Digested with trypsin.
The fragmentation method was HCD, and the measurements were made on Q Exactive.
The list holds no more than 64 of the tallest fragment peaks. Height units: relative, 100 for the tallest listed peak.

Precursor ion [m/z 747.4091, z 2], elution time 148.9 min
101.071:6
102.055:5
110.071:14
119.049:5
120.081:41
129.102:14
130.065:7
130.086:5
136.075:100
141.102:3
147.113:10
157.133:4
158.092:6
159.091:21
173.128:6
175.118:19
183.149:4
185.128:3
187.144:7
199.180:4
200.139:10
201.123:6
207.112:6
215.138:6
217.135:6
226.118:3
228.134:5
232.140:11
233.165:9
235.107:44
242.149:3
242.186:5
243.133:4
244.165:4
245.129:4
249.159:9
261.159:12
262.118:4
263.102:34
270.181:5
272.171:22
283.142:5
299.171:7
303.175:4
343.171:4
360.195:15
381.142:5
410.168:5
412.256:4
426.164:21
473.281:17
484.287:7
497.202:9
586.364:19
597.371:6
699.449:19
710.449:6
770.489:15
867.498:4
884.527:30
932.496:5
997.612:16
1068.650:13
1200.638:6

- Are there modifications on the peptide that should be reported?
  None to report.

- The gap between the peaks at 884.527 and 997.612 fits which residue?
  The observed gap, 113.085, agrees with the residue mass of leucine or isoleucine (L/I), 113.084.

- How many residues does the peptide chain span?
  Its length is 13 residues.

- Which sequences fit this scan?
  DFYALNALLIQGR
Confidence: 0.99
Close rivals: nothing close

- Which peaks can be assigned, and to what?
  136.075 Y immonium, 235.107 a2, 120.081 F immonium, 263.102 b2, 884.527 y8, 426.164 b3, 586.364 y5, 175.118 y1, 699.449 y6, 473.281 y4, 997.612 y9, 770.489 y7, 360.195 y3, 1068.650 y10, 232.140 y2, 200.139 LN-CO internal, 497.202 b4, 299.171 ALN internal, 158.092 y1-NH3, 101.071 Q immonium, 228.134 LN internal, 867.498 y8-NH3, 157.133 AL-CO internal, 343.171 y3-NH3, 412.256 LNAL internal, 185.128 AL internal, 242.149 IQ internal